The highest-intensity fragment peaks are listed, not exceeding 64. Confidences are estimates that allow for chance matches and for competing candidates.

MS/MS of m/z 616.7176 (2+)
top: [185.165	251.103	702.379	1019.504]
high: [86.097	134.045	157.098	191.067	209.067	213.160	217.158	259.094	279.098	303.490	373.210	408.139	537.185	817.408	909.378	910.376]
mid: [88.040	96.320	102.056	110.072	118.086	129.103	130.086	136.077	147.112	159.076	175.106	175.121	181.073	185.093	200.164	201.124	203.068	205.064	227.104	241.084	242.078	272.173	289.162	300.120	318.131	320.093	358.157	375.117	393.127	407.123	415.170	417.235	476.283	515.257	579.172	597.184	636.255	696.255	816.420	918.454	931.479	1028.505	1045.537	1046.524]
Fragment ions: {"88.040": "a(1)", "102.056": "imm. E", "134.045": "y(1)", "136.077": "imm. Y", "191.067": "y(2)", "251.103": "a(2)", "279.098": "b(2)", "320.093": "int GM(+15.99)D", "375.117": "y(4)-H2O", "393.127": "y(4)", "407.123": "int GM(+15.99)DS", "408.139": "b(3)", "537.185": "b(4)", "579.172": "y(6)-H2O", "597.184": "y(6)", "636.255": "b(5)", "696.255": "y(7)"}
Peptide matches:
  DYEEVGM(+15.99)DSGD	0.99
Mods: oxidation on M7
Elemental formula: C48H69N11O25S
Intensity explained: 31%
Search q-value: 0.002
Peptide ends: one end was not made by the enzyme

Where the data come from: The sample originates from Drosophila melanogaster. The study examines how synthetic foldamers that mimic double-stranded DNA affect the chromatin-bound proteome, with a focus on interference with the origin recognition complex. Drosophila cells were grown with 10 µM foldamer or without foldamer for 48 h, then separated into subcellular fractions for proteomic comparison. The peptides come from proteins digested with trypsin. The fragmentation method was HCD, and the measurements were made on Q Exactive HF.